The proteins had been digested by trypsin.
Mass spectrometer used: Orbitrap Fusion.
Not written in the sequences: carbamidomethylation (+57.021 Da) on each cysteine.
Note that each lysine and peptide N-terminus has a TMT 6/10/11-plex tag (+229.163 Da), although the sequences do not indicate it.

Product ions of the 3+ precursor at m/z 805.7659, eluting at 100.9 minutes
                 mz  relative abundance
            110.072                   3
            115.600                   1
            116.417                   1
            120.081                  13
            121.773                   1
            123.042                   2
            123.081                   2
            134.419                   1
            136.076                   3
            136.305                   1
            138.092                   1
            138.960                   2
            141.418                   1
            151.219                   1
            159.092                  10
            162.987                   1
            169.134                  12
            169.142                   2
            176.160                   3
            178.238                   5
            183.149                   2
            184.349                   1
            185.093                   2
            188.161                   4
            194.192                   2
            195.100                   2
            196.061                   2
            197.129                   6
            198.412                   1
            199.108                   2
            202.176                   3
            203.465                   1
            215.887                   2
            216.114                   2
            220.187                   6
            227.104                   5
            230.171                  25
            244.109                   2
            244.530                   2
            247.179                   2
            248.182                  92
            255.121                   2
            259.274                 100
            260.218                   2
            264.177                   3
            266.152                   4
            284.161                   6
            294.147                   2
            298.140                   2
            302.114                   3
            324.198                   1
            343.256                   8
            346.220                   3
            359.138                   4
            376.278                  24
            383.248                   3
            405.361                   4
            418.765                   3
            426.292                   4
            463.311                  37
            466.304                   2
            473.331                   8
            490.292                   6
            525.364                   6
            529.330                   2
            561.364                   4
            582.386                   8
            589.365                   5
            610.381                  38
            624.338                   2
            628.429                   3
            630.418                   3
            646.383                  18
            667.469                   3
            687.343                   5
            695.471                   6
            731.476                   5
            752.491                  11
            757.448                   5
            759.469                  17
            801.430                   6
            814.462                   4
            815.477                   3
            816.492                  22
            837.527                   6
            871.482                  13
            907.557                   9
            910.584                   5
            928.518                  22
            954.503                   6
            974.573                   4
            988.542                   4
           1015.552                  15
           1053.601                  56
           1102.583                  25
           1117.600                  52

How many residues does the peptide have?
It contains 19 residues.

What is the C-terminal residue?
It is lysine (K).

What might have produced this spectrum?
1. LM[Oxidation]VGLGWDPVSSGGGFFSK	99%

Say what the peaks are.
| m/z | ion |
|---|---|
| 1053.601 | b8-CH4SO |
| 1117.600 | b8 |
| 610.381 | y3 |
| 463.311 | y2 |
| 230.171 | cleaved tag |
| 1102.583 | y9 |
| 376.278 | y1 |
| 816.492 | b6 |
| 928.518 | y7 |
| 646.383 | b4 |
| 759.469 | b5 |
| 1015.552 | y8 |
| 120.081 | Imm-F |
| 169.134 | int(PV-CO) |
| 752.491 | b6-CH4SO |
| 159.092 | Imm-W |
| 582.386 | b4-CH4SO |
| 343.256 | b1 |
| 490.292 | b2 |
| 695.471 | b5-CH4SO |
| 954.503 | y17-H2O^2 |
| 525.364 | b3-CH4SO |
| 197.129 | int(PV) |
| 284.161 | int(PVS) |
| 757.448 | y4 |
| 589.365 | b3 |
| 731.476 | a5 |
| 814.462 | y5 |
| 426.292 | b2-CH4SO |
| 266.152 | int(PVS-H2O) |
| 561.364 | a3 |
| 359.138 | int(GWD) |
| 302.114 | int(WD) |
| 244.109 | int(GW) |
| 216.114 | int(GW-CO) |

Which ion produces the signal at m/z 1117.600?
The peak at m/z 1117.600 is the ion b8, which here means the first 8 residues (LMVGLGWD), charge 1+.

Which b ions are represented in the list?
b1, b2, b3, b4, b5, b6 and b8.